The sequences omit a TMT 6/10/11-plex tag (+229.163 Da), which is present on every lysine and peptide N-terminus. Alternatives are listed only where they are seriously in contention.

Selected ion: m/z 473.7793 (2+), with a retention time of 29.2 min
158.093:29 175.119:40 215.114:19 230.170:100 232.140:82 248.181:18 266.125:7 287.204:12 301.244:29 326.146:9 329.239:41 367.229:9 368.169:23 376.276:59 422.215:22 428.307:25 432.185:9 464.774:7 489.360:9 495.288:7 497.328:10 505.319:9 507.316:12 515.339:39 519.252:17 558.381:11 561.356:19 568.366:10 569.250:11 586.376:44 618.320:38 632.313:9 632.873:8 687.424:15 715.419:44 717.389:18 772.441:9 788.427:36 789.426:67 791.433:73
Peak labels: 175.119 is y1 +R, 232.140 is y2 +G, 519.252 is y5 +SAE, 618.320 is y6 +V, 329.239 is b1 +V, 428.307 is b2 +V, 515.339 is b3 +S, 586.376 is b4 +A, 715.419 is b5 +E, 772.441 is b6 +G, 158.093 is y1-NH3, 215.114 is y2-NH3, 497.328 is b3-H2O, 568.366 is b4-H2O, 301.244 is a1, 558.381 is a4, 687.424 is a5, 464.774 is parent-H2O++, 230.170 is whole tag
Assignment: VVSAEGR
Chance of being right: 0.99
Mods: only the fixed ones
Backbone bonds with an ion: 6 of 6
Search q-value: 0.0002

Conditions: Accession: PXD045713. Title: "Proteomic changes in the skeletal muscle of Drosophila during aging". Sample from Drosophila melanogaster. Experimental condition: run type: fraction series; strain: w1118; material: thorax (skeletal muscle), male; mixed conditions: age 1 week and 8 weeks; fraction: 12. Digested with trypsin. Spectra were acquired by HCD fragmentation; the instrument was Orbitrap Fusion.